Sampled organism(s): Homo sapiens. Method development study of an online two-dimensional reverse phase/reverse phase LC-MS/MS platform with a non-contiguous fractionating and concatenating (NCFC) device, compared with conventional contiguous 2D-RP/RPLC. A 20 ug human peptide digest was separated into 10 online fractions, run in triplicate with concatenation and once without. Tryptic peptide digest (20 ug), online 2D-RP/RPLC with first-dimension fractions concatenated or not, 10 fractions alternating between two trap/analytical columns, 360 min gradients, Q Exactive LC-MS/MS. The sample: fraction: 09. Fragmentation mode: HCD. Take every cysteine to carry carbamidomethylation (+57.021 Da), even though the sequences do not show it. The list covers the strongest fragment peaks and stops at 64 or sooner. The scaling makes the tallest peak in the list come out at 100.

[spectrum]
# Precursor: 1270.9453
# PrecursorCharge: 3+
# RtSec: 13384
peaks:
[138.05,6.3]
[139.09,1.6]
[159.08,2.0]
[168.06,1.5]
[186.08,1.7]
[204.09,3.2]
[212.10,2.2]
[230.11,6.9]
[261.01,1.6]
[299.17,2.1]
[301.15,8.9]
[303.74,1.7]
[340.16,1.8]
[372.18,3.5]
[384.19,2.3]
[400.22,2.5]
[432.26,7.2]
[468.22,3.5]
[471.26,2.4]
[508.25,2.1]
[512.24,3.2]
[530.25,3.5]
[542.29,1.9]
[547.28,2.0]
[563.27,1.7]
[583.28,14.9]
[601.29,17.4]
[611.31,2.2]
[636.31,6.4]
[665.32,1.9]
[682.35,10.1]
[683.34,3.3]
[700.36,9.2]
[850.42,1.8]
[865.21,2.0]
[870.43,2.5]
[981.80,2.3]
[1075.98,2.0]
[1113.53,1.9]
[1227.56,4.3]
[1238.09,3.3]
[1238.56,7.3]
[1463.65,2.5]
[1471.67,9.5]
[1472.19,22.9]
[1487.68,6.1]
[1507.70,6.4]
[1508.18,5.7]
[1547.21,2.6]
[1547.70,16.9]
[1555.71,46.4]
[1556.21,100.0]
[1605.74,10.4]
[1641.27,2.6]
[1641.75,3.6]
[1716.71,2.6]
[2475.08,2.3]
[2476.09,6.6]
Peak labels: 432.26 [y4] | 547.28 [y5] | 870.43 [y7] | 1227.56 [y10] | 1487.68 [y12] | 1075.98 [y17++] | 2476.09 [y20] | 1238.56 [y20++] | 1472.19 [y24++] | 1507.70 [y25++] | 1556.21 [y26++] | 1605.74 [y27++] | 1641.27 [y28++] | 159.08 [b2] | 230.11 [b3] | 301.15 [b4] | 530.25 [b6] | 601.29 [b7] | 700.36 [b8] | 1463.65 [y24-NH3++] | 1547.21 [y26-H2O++] | 1547.70 [y26-NH3++] | 212.10 [b3-H2O] | 384.19 [b5-H2O] | 512.24 [b6-H2O] | 583.28 [b7-H2O] | 682.35 [b8-H2O] | 683.34 [b8-NH3] | 299.17 [int QAV] | 340.16 [int PNQ] | 372.18 [int AATQ] | 400.22 [int TQAV] | 468.22 [int PNQQ] | 508.25 [int PAPNQ] | 636.31 [int PAPNQQ]
Assignment: SAAATQAVPAPNQQPEVFCN[+0.9840]QIFINNEWHDAVSR
Match confidence: 0.50
Other possibilities: SAAATQAVPAPNQQPEVFCNQ[+0.9840]IFINNEWHDAVSR 0.30; none of these 0.20
The peaks do not settle the modification site.
Precursor neutral mass: 3809.814 Da